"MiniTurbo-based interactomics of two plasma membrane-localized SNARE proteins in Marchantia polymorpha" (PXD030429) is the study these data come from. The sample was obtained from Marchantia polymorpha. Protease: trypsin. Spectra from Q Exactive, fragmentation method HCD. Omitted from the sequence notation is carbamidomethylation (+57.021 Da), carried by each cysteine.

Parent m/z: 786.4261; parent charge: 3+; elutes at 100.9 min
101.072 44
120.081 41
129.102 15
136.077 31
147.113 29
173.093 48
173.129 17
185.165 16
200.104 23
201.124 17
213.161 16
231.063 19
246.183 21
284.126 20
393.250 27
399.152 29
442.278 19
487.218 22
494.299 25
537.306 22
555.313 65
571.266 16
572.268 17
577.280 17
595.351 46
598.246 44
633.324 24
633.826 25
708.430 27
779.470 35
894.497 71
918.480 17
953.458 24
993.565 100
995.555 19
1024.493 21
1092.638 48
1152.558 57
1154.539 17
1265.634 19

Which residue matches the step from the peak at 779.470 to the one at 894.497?
A residue mass of 115.027, that of aspartate (D), matches the observed gap of 115.027.

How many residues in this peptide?
Number of residues: 23.

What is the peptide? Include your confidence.
1. VTSGPLPDADAQLVVDALTTFVK (0.99)

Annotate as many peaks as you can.
Q immonium at 101.072, F immonium at 120.081, y1-H2O at 129.102, y1 at 147.113, a2 at 173.129, int LV-CO at 185.165, int AQ at 200.104, b2 at 201.124, int LV at 213.161, y2 at 246.183, int PDA at 284.126, y3 at 393.250, int PDAD at 399.152, y4 at 494.299, b6-H2O at 537.306, b6 at 555.313, y5 at 595.351, int PDADAQ at 598.246, y6 at 708.430, y7 at 779.470, y8 at 894.497, b10 at 953.458, y9 at 993.565, b11 at 1024.493, y10 at 1092.638, b12 at 1152.558, b13 at 1265.634

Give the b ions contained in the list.
b2, b6, b10, b11, b12 and b13.

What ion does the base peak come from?
The signal at m/z 993.565 is annotated y9: the last 9 residues (VDALTTFVK), charge 1+.

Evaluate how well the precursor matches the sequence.
Theoretical m/z = 786.4248, thus error = +1.6 ppm.